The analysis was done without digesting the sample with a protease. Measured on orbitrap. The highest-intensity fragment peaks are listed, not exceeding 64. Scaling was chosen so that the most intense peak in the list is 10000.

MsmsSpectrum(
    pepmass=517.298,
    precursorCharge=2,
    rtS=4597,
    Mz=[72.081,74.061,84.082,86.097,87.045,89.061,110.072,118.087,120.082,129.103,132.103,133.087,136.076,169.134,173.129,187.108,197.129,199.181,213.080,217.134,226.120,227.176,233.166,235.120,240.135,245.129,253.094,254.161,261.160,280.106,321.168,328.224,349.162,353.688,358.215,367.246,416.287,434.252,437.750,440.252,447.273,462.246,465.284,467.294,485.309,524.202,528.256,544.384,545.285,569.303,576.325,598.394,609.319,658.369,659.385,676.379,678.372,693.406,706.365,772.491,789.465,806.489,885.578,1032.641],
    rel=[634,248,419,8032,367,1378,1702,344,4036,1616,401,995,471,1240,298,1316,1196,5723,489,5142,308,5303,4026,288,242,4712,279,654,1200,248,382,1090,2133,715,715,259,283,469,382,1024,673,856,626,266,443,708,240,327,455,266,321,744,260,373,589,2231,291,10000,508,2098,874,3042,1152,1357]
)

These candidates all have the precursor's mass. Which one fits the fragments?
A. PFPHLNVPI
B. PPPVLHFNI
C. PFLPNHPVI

It's C: PFLPNHPVI.

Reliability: 99%
Fragment matches:
132.103,y1
328.224,y3
465.284,y4
676.379,y6
789.465,y7
245.129,b2
358.215,b3
706.365,b6
353.688,b6²⁺
447.273,y4-H2O
217.134,a2
678.372,a6
349.162,internal PNH
462.246,internal LPNH
545.285,internal PNHPV
72.081,immonium V
86.097,immonium L/I
110.072,immonium H
120.082,immonium F